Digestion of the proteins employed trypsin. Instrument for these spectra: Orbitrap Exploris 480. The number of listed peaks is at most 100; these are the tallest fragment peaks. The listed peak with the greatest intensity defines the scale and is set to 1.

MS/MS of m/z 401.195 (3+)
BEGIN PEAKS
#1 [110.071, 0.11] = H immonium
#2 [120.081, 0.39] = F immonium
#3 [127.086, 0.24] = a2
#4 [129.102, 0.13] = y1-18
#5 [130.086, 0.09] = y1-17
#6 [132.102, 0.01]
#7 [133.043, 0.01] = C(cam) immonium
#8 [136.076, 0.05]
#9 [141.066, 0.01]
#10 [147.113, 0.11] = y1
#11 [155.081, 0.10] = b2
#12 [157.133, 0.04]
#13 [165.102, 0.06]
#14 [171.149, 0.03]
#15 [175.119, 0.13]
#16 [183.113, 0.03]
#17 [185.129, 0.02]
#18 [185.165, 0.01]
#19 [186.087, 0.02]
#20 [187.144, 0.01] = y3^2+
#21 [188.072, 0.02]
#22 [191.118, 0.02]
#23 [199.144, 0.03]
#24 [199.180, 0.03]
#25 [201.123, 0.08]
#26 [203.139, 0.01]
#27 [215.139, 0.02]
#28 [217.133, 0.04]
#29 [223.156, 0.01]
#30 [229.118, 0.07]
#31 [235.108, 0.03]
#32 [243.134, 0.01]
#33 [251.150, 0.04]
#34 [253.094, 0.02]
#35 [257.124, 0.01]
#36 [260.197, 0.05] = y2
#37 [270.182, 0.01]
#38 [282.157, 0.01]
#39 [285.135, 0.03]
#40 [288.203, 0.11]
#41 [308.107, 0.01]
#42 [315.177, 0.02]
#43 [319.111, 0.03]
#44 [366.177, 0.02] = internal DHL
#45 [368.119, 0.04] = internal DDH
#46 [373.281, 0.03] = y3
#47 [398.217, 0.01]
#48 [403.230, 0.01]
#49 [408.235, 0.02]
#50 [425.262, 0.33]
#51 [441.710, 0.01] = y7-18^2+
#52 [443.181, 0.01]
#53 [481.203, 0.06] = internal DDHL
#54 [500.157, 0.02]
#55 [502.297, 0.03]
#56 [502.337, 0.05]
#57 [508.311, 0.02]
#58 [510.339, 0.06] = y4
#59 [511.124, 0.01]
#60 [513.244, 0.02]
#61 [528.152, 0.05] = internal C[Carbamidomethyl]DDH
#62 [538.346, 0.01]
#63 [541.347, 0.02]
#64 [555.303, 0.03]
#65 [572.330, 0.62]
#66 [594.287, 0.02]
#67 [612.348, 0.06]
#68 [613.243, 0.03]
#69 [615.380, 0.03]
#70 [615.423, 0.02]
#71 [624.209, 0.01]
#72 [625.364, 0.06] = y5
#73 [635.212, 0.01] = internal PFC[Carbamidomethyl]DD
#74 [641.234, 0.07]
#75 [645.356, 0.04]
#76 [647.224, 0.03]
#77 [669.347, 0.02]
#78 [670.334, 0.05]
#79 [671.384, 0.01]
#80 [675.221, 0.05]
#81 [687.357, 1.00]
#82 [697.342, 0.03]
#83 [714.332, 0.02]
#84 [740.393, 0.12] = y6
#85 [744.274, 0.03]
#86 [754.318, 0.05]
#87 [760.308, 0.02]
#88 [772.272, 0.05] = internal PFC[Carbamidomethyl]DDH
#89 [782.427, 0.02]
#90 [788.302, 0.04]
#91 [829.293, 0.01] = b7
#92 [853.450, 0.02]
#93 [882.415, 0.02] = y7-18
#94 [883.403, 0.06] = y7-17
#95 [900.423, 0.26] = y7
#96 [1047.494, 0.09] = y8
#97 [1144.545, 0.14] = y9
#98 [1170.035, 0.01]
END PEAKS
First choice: GPFC[Carbamidomethyl]DDHLLK
Chance of being right: 99%
Also possible: none
Molecular formula: C53H80N14O16S; Explained intensity: 37%; Bond coverage: 9 of 9; Measured neutral mass: 1200.563 Da; Stretches of unproven order: none